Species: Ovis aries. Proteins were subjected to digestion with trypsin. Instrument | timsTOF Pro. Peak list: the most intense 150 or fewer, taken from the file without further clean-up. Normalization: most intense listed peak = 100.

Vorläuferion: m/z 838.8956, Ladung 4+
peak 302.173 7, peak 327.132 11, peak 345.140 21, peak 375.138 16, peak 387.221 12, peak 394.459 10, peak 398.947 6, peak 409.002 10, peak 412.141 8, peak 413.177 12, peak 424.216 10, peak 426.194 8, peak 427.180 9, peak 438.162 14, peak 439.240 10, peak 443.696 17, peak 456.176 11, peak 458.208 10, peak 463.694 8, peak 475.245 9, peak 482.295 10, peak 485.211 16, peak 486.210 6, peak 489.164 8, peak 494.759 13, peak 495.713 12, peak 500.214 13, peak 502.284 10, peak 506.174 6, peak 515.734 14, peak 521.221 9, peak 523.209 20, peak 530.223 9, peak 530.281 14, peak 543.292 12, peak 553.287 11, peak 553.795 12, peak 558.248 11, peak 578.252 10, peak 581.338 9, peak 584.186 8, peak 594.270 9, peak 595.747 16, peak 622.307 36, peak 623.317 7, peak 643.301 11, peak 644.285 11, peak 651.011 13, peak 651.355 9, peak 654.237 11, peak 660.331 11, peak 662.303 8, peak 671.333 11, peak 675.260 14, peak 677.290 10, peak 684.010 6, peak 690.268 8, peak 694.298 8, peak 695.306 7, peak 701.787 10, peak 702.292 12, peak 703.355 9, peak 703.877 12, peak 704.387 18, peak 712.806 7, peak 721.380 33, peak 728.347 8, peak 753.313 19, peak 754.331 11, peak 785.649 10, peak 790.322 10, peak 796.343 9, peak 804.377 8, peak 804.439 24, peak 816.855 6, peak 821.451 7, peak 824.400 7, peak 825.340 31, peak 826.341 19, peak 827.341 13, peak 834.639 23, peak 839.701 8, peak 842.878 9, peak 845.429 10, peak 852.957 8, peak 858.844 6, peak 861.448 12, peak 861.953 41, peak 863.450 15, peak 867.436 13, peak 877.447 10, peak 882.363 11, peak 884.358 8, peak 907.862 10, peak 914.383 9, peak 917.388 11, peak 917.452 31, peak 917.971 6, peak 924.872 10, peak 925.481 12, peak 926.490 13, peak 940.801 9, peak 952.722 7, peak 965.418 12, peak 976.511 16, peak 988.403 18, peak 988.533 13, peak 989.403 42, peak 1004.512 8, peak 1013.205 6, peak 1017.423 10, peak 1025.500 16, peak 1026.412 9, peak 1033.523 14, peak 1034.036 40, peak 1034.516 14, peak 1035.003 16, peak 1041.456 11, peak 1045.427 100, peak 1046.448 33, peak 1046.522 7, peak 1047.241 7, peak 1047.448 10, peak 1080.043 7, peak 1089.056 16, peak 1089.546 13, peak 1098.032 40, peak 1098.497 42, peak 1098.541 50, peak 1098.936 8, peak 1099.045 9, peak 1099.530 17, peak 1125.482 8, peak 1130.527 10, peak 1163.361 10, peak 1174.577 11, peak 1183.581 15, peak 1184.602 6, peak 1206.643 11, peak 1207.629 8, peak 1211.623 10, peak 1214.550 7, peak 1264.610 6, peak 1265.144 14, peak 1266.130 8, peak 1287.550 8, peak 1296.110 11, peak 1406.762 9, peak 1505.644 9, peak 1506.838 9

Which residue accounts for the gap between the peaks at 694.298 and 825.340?
gap=131.042; residue=methionine (M); residue mass=131.040

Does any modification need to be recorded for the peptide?
Modified: yes (carbamidomethylation on C3).

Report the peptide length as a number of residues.
It contains 28 residues.

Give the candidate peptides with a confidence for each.
1. YRC[+57.0215]DVMYGIEDTQDTVSLTVEGVVFHYR (confidence 99%)

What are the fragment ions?
y3	475.245
y4	622.307
y5	721.380
y7^2	439.240
y9^2	553.287
y10	1206.643
y12	1406.762
y12^2	703.877
y15^2	861.448
y16^2	925.481
y17^3	651.011
y18^2	1033.523
y19^2	1098.032
y22^2	1264.610
b5	694.298
b6	825.340
b6^2	413.177
b7	988.403
b8	1045.427
b8^2	523.209
b10	1287.550
b10^2	644.285
b11^2	701.787
b17^2	1017.423
y3-NH3	458.208
y8-H2O^2	494.759
y11-H2O^2	651.355
y21-NH3^2	1174.577
b16-NH3^2	965.418
prec-NH3^4	834.639
int SLT	302.173
int DTQ-H2O	327.132
int DTQ	345.140
int C[+57.0215]DV	375.138
int C[+57.0215]DVM	506.174
b11^2 M+1	702.292
b6 M+1	826.341
b6 M+2	827.341
y19^2 M+1	1098.541
y19^2 M+2	1099.045

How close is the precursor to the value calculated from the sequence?
Taking 838.8958 as the calculated m/z, the error equals -0.2 ppm.

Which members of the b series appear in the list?
b5, b6, b7, b8, b10, b11 and b17.